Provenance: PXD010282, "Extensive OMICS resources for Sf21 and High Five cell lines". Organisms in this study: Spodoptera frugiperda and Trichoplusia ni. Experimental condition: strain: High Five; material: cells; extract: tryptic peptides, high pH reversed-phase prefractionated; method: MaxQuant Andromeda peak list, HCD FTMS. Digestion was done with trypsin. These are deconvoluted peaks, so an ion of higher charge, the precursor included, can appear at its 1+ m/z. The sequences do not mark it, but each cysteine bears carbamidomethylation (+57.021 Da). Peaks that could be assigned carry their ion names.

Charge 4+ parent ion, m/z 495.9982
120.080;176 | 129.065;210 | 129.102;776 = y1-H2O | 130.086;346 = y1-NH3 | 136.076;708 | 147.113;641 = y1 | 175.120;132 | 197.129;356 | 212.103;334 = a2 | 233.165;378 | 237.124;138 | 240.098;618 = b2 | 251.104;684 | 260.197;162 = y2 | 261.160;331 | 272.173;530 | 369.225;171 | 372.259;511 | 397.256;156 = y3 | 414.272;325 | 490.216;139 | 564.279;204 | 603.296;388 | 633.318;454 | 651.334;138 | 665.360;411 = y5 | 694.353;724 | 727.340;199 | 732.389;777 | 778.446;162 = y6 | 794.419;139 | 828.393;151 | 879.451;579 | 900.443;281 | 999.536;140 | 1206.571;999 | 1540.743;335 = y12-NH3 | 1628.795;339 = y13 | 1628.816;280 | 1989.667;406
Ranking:
1. (-17.03)-QQLAQEHEQQLMHHLK, probable
Modified residues: cyclisation to pyroglutamate on the N-terminus | Elemental formula: C85H133N27O26S | Monoisotopic mass: 1979.9636 Da | Matched intensity: 29% | Cleavages seen: 7 of 15 | Neutral mass: 1979.964 Da | Order not fixed by the main ion series: Q1-Q2, A4-Q10, M12-H13